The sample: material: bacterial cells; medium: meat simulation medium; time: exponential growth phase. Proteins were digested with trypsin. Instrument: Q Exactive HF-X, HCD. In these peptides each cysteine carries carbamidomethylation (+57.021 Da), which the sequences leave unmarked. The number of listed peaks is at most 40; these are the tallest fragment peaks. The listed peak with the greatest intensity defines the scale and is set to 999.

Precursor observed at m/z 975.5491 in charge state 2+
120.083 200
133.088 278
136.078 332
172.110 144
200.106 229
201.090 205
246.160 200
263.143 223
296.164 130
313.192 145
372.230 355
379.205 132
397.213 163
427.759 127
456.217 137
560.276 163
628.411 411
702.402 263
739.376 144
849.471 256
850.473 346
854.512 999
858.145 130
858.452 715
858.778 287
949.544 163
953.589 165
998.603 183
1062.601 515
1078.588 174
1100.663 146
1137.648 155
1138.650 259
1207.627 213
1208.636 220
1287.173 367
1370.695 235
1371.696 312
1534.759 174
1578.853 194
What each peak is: 372.23 (y(3)), 1578.85 (b(15))
Possible peptides:
1. [Gln->pyro-Glu]-QRPGLSDTMILAVVNPQK 60%
2. something unlisted 40%
Measured neutral mass: 1949.084 Da